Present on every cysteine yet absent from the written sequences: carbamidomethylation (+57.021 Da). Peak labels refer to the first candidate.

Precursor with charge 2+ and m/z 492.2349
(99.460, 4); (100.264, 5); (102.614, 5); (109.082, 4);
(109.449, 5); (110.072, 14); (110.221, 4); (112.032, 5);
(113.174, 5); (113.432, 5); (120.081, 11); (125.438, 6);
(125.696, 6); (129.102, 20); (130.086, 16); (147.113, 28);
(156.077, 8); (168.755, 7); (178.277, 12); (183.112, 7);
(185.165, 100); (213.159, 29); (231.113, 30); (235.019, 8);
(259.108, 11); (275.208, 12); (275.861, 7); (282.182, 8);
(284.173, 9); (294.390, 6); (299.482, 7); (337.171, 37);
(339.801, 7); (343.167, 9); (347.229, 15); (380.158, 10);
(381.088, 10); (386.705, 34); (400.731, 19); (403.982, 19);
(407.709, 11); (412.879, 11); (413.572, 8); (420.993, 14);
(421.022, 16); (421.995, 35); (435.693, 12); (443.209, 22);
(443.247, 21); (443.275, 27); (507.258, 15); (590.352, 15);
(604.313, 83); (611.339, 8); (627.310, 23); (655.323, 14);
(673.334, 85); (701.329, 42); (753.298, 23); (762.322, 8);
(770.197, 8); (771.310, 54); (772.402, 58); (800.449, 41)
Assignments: y1 = 147.113, y3 = 347.229, y4 = 507.258, y5 = 604.313, y6 = 771.310, y7++ = 435.693, b2 = 213.159, b3 = 380.158, y1-H2O = 129.102, y1-NH3 = 130.086, y6-H3PO4 = 673.334, y6-H2O = 753.298, y6-H3PO4++ = 337.171, y7-H3PO4 = 772.402, y7-H3PO4++ = 386.705, b3-H3PO4 = 282.182, a2 = 185.165, precursor-H3PO4++ = 443.247
Shortlist:
1. LVS(+79.97)PCSLK (99%)
Modified residues: phosphorylation on S3
Elemental formula: C39H71N10O15PS
Calculated mass: 982.4559 Da
Precursor error: -0.6 ppm
Matched intensity: 53%
Cleavages seen: 6 of 7
Precursor neutral mass: 982.455 Da
Order not shown by the fragments: S6-L7

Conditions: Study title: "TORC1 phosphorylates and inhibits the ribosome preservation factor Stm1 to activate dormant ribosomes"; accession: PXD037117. Species in the dataset: Saccharomyces cerevisiae and Homo sapiens. Conditions of this sample: extract: phosphopeptides (Fe(III)-IMAC enrichment). MS used: Orbitrap Fusion Lumos.